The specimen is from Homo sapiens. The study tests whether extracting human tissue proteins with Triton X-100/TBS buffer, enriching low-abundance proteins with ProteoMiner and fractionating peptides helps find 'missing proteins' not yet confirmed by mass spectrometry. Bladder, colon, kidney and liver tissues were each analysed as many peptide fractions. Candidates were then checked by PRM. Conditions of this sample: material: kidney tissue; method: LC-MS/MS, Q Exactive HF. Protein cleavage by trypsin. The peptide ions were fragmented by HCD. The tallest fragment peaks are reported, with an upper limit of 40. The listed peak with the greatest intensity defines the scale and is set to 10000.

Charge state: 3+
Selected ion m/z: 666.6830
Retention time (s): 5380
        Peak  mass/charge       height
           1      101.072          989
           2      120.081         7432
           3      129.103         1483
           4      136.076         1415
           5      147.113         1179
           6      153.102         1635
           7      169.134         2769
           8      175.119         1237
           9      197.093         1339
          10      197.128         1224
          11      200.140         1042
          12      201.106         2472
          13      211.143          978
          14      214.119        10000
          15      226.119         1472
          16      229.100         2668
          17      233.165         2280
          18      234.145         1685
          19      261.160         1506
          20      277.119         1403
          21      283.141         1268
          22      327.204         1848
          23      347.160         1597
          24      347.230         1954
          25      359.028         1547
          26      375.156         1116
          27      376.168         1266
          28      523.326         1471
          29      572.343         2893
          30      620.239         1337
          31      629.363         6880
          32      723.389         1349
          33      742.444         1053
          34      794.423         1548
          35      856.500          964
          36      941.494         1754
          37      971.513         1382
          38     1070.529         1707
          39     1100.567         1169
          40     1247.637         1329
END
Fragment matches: 147.113 y1 +K; 234.145 y2 +S; 347.230 y3 +L; 572.343 y5 +PQ; 629.363 y6 +G; 742.444 y7 +L; 856.500 y8 +N; 971.513 y9 +D; 1100.567 y10 +E; 1247.637 y11 +F; 214.119 b2 +VN; 327.204 b3 +L; 523.326 b5 +PV; 129.103 y1-18; 197.093 b2-17; 169.134 int(PV-28); 197.128 int(PV); 201.106 int(PM-28); 211.143 int(LP); 226.119 int(PQ); 229.100 int(PM); 277.119 int(FE); 283.141 int(GPQ); 376.168 int(PMF); 620.239 int(PMFED); 101.072 immonium Q; 120.081 immonium F
Peptide call: VNLPVPMFEDNLGPQLSK
Match confidence: 99%
Modifications: none | Molecular formula: C90H144N22O27S | Cleavages seen: 13 of 17 | Taxon: Homo sapiens | Neutral mass: 1997.027 Da